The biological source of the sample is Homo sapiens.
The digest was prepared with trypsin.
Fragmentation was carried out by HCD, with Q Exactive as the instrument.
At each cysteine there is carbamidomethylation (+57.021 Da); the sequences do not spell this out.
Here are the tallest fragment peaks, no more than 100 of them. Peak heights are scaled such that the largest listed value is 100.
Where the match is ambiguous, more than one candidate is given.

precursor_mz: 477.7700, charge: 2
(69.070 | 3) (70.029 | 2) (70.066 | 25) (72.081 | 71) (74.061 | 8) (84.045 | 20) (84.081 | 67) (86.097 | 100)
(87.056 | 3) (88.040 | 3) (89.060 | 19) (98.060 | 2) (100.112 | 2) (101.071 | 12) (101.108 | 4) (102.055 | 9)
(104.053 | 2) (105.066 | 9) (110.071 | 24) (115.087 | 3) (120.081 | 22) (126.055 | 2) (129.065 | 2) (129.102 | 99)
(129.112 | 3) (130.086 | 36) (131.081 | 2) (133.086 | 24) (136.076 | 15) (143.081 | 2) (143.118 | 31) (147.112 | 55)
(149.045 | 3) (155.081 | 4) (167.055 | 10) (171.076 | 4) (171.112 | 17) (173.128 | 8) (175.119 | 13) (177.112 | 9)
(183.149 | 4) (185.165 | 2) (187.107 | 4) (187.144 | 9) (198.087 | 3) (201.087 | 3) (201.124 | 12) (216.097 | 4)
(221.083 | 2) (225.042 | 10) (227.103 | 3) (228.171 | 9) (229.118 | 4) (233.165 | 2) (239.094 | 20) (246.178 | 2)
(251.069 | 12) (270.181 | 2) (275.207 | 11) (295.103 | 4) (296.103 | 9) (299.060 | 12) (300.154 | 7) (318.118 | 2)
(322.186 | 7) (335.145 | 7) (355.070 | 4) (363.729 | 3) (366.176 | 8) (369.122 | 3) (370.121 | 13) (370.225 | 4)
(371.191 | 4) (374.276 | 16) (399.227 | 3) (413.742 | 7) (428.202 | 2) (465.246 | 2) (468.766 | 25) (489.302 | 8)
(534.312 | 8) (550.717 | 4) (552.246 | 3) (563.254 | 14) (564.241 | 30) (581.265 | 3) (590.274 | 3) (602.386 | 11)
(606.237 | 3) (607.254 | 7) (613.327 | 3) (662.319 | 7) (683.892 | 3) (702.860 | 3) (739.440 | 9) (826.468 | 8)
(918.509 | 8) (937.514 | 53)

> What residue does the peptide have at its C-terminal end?
Lysine, i.e. K.

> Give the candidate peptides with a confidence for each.
QSHLDVKK - 99%

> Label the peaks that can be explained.
147.11 y1
275.21 y2
374.28 y3
489.30 y4
602.39 y5
739.44 y6
370.23 y6²⁺
826.47 y7
413.74 y7²⁺
216.10 b2
581.27 b5
129.10 y1-H2O
130.09 y1-NH3
198.09 b2-H2O
335.15 b3-H2O
563.25 b5-H2O
564.24 b5-NH3
662.32 b6-H2O
101.07 a1
468.77 precursor-H2O²⁺
366.18 int HLD
465.25 int HLDV
72.08 immonium V
84.05 immonium Q-NH3
84.08 immonium K-NH3
86.10 immonium L/I
88.04 immonium D
101.11 immonium K
110.07 immonium H